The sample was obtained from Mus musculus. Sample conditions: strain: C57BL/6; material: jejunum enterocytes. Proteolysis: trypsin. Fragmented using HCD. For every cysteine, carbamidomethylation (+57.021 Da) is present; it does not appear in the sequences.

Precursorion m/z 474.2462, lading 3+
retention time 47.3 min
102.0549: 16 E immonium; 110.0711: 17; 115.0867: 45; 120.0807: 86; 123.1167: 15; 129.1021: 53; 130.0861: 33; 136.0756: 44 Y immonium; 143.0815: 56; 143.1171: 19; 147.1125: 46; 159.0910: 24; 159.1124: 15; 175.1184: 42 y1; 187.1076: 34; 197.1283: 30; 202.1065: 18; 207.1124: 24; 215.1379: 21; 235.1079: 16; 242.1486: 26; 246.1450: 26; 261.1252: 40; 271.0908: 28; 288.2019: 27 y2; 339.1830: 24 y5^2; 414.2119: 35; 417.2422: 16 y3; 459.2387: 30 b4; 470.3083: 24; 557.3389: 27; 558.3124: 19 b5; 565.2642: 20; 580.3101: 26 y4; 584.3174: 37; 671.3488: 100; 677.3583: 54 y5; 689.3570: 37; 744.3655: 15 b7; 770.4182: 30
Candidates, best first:
#1 KGICVADPYEIR - 0.99
Modified residues: only the fixed ones; Calculated monoisotopic mass: 1419.7180 Da; Cleavages seen: 7 of 11; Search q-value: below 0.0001; Measured neutral mass: 1419.717 Da; Residues whose order the peaks leave open: K1-C4, A6-D7